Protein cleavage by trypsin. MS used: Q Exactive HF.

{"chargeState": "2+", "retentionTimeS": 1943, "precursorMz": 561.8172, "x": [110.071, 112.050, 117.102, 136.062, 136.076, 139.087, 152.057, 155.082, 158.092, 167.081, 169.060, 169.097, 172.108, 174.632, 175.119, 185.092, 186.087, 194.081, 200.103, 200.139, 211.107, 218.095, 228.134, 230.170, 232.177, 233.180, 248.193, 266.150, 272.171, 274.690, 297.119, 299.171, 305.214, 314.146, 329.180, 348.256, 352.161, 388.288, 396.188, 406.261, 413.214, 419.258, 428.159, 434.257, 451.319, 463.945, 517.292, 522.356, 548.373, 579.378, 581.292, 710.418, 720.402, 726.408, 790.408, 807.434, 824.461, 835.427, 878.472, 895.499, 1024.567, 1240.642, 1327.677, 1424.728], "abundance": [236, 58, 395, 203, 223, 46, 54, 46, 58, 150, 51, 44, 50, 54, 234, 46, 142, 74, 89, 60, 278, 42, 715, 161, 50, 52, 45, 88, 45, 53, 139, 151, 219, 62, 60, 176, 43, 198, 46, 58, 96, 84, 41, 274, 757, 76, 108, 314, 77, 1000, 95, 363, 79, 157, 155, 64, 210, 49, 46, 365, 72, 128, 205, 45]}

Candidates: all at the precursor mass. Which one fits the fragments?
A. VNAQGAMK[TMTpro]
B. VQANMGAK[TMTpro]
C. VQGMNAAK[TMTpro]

Answer: B
The b and y ions that match come to 3 for A, 9 for B and 4 for C.

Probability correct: 99%
What each peak is:
* 451.319 = y1
* 522.356 = y2
* 579.378 = y3
* 710.418 = y4
* 824.461 = y5
* 895.499 = y6
* 228.134 = b2
* 299.171 = b3
* 413.214 = b4
* 807.434 = y5-NH3
* 878.472 = y6-NH3
* 211.107 = b2-NH3
* 396.188 = b4-NH3
* 200.139 = a2
* 158.092 = int(AN-CO)
* 172.108 = int(QA-CO)
* 186.087 = int(AN)
* 200.103 = int(QA)
* 314.146 = int(QAN)
* 305.214 = tag ion